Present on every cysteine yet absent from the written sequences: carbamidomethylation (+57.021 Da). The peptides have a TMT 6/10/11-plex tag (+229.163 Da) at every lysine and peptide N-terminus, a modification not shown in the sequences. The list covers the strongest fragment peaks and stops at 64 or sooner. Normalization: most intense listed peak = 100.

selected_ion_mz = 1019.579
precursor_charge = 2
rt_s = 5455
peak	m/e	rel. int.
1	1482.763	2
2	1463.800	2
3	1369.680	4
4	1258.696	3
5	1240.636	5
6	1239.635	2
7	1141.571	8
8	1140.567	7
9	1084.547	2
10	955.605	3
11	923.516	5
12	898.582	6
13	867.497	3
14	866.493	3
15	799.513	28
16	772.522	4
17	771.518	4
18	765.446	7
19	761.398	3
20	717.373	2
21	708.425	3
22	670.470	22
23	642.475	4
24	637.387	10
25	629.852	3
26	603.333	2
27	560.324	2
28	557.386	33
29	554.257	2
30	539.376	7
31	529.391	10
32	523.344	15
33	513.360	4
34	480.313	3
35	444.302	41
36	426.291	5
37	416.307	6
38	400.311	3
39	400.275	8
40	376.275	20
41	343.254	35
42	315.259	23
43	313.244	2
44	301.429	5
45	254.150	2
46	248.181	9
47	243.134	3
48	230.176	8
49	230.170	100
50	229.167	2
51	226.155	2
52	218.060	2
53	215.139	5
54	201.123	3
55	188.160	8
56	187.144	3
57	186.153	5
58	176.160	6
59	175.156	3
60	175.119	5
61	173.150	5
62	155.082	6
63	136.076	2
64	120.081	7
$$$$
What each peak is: whole tag 230.170; b2 444.302; b1 343.254; b3 557.386; b5 799.513; a1 315.259; b4 670.470; y1 376.275; y2 523.344; a3 529.391; y3 637.387; y9 M+1 1141.571; y9 1140.567; imm F 120.081; b3-18 539.376; y5 765.446; b6 898.582; a2 416.307; y7 923.516; b2-18 426.291; internal TL 215.139; a4 642.475; a5 771.518; b7 955.605; y6 M+1 867.497; y6 866.493; internal TL-28 187.144; y4 708.425; internal LE 243.134; y10 1239.635; internal GC 218.060
Proposed sequence: LTLLEVGCGTGANFK
Reliability: 99%
Modified residues: only the fixed ones
Formula: C85[13C]8H154N20[15N]2O26S
Calculated monoisotopic mass: 2037.1334 Da
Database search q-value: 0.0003

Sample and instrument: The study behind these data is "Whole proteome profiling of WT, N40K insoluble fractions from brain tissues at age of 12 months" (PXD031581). Origin (species): Mus musculus. The sample: run type: fraction series; material: hippocampus; time: 12 months of age; extract: RIPA-insoluble fraction (8 M urea, 2% SDS); tmt mix: wild type and N40K transgenic; fraction: 32. The digesting enzyme was trypsin. Which instrument and fragmentation? Q Exactive HF and HCD.